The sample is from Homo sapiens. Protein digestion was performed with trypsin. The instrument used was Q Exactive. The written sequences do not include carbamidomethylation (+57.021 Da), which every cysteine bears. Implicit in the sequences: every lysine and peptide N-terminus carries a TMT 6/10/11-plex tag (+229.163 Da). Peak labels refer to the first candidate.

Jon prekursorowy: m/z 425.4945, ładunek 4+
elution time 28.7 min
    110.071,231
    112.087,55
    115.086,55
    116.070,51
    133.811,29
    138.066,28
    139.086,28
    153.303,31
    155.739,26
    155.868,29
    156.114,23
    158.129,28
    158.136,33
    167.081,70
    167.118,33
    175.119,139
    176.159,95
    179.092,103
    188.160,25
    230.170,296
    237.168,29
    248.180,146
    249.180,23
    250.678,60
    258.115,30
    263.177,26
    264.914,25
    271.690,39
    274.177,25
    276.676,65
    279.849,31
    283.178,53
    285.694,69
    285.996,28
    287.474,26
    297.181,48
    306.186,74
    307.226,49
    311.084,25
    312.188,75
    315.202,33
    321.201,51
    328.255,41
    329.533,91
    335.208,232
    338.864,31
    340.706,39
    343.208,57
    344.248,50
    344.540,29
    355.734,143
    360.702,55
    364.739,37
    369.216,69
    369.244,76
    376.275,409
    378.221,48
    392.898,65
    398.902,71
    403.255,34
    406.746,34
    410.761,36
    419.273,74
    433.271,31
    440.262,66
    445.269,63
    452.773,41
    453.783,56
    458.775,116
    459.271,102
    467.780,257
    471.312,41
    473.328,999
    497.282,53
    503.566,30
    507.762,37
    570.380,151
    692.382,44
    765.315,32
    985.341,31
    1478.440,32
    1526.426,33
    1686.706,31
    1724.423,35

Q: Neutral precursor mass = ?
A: A neutral mass of 1697.949 Da follows from (m/z − 1.00728) × 4.

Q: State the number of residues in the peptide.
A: Length: 10 residues.

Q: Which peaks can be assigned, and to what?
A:
mz,ion
110.071,Imm-H
112.087,Imm-R-NH3
230.170,intact tag
237.168,y2++
263.177,b2-NH3++
271.690,b2++
285.694,y3++
343.208,int RVS
355.734,b4-H2O++
364.739,b4++
376.275,y1+
433.271,b5++
467.780,b6-H3PO4++
473.328,y2+
507.762,b6-H2O++
570.380,y3+

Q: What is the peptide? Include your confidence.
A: RRVSHS[+79.9663]PPPK, probability 0.85; else RRVS[+79.9663]HSPPPK, probability 0.10
Localization is not certain.